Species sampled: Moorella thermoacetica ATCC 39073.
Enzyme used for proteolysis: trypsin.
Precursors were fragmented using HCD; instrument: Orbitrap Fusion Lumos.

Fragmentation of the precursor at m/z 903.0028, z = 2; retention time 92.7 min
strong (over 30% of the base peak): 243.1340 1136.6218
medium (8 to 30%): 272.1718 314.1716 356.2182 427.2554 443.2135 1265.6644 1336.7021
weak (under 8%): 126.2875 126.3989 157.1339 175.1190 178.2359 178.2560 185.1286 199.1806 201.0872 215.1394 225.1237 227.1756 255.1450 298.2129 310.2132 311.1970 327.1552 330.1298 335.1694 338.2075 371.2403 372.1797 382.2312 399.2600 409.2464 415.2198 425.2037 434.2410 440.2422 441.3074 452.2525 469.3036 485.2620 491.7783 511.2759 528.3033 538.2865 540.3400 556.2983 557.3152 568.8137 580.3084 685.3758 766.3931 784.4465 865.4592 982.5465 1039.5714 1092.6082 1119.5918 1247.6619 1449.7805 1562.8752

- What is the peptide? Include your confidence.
  IELIAEPGPTVQWVPR
ID confidence: 0.99

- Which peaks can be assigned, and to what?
  internal IA-CO = 157.13, y1 = 175.12, internal IA = 185.13, internal LI-CO = 199.18, internal AE = 201.09, a2 = 215.14, b2-H2O = 225.12, internal LI = 227.18, b2 = 243.13, y2-NH3 = 255.15, y2 = 272.17, internal LIA = 298.21, internal IAE = 314.17, b3-H2O = 338.21, b3 = 356.22, y3 = 371.24, internal ELIA = 427.26, a4 = 441.31, internal PGPTV = 452.25, b4 = 469.30, y8(2+) = 491.78, b5 = 540.34, y4 = 557.32, y10(2+) = 568.81, internal PGPTVQ = 580.31, y5 = 685.38, y6 = 784.45, y8 = 982.55, y9 = 1039.57, y10-NH3 = 1119.59, y10 = 1136.62, y11-H2O = 1247.66, y11 = 1265.66, y12 = 1336.70, y13 = 1449.78, y14 = 1562.88

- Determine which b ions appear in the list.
  b2, b3, b4 and b5.

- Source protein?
  Nitric oxide reductase (fprA, Q9FDN7), residues 364 to 379; number of other genes with the same peptide: 1.

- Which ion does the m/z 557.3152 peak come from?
  At m/z 557.3152 the ion is y4, which denotes the last 4 residues (WVPR), charge 1+.

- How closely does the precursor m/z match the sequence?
  The computed m/z is 903.0014; the error is therefore +1.5 ppm.